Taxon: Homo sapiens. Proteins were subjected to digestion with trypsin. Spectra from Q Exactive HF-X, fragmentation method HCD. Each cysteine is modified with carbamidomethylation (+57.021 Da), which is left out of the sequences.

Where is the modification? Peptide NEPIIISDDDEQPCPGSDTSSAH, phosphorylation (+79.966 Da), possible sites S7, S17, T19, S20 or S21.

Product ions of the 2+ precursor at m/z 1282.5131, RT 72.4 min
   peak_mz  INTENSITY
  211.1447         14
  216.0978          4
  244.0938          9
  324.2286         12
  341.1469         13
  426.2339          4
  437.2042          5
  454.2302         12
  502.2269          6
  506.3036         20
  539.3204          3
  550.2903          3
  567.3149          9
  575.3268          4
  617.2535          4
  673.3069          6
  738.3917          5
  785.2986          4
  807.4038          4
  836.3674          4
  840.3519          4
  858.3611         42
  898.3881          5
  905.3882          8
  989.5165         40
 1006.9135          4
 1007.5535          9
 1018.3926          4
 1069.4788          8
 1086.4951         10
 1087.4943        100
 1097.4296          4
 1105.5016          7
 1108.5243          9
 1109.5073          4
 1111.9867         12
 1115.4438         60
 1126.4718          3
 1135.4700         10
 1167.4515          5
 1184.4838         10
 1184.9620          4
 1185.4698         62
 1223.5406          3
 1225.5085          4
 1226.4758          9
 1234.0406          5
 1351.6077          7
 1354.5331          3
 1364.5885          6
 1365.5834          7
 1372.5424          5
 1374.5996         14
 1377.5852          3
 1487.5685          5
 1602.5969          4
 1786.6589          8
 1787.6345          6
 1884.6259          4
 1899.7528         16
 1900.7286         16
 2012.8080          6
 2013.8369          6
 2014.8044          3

The site is S7, and the peptide is written NEPIIIS[Phospho]DDDEQPCPGSDTSSAH. Looking at y9 at 858.3611, y11 at 1115.4438 and y14 at 1487.5685, the match is with S7, not with S17. Take y5 at 502.2269, y9 at 858.3611 and y11 at 1115.4438: this evidence fits S7 and not T19. S7, not S20, is consistent with y5 at 502.2269, y9 at 858.3611 and y11 at 1115.4438.

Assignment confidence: 99%
Assigned peaks: 216.0978 is a2, 244.0938 is b2, 324.2286 is internal PII, 341.1469 is b3, 426.2339 is a4, 437.2042 is b4-NH3, 454.2302 is b4, 502.2269 is y5, 539.3204 is a5, 550.2903 is b5-NH3, 567.3149 is b5, 617.2535 is y6, 840.3519 is y9-H2O, 858.3611 is y9, 1006.9135 is y19-H3PO4^2, 1018.3926 is y10, 1097.4296 is y11-H2O, 1111.9867 is y21-H3PO4^2, 1115.4438 is y11, 1223.5406 is b11-H3PO4, 1226.4758 is y12-NH3, 1351.6077 is b12-H3PO4, 1354.5331 is y13-H2O, 1372.5424 is y13, 1487.5685 is y14, 1602.5969 is y15, 1884.6259 is y17, 2012.8080 is y19-H3PO4